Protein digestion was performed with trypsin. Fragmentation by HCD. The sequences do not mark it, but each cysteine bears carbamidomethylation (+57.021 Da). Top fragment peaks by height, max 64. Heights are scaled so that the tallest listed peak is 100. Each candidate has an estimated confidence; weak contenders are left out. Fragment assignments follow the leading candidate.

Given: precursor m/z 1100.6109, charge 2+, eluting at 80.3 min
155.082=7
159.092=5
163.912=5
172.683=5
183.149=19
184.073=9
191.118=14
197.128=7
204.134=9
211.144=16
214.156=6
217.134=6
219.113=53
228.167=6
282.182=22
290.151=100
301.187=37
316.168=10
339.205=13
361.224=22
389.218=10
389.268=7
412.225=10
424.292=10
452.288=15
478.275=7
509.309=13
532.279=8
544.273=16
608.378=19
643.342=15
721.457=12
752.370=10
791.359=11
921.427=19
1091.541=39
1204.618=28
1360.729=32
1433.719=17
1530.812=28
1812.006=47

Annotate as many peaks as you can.
204.13 (y2 +GK), 301.19 (y3 +P), 544.27 (y5 +NE), 643.34 (y6 +V), 921.43 (y8 +YD), 1091.54 (y10 +GI), 1204.62 (y11 +I), 1360.73 (y13 +GV), 1530.81 (y15 +GL), 1812.01 (y18 +PLA), 219.11 (b2 +FA), 290.15 (b3 +A), 389.22 (b4 +V), 412.23 (y4-H2O), 191.12 (a2), 361.22 (a4), 155.08 (int. PG), 183.15 (int. PL-CO), 197.13 (int. VP), 211.14 (int. PL), 282.18 (int. PLA), 339.21 (int. AAVP), 452.29 (int. PLAGL), 509.31 (int. PLAGLG)

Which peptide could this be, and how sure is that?
FAAVPLAGLGVIGIYDVNEPGK
How sure: 99%
Could also be: none found

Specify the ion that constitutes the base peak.
m/z 290.151 is due to b3, that is, the first 3 residues (FAA), charge 1+.